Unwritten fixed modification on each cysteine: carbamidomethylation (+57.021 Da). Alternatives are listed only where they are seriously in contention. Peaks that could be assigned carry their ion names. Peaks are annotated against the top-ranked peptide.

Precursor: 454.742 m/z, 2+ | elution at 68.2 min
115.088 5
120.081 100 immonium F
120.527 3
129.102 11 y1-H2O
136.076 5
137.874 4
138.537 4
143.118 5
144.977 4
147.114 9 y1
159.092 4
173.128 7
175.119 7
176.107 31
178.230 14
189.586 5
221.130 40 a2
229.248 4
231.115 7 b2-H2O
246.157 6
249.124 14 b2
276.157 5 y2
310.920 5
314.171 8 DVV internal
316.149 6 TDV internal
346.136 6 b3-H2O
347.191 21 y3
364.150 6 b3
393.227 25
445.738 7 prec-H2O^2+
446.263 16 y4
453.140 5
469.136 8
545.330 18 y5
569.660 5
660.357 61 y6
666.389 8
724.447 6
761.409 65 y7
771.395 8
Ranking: {"FTDVVAEK": "99%"}
Molecular formula: C41H65N9O14 | Share of listed intensity explained: 69% | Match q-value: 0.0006 | From protein: Alpha-2-macroglobulin (A2M, Q7SIH1) | Cleavage: one end was not made by the enzyme

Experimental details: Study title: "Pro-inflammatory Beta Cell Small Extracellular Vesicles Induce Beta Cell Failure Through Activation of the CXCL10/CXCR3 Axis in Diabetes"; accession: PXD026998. The sample is from Mus musculus. Pelleted small EVs lysed in 2% SDS, BCA quantified, trypsin digested overnight; nanoLC-MS/MS on Orbitrap Fusion Lumos in data-dependent mode; MaxQuant/Andromeda search against mouse SwissProt, label-free with match between runs. Sample conditions: strain: MIN6; material: small extracellular vesicles from beta cells; treatment: pro-inflammatory cytokines. The protease used was trypsin. Fragmentation: HCD; instrument: Orbitrap Fusion Lumos.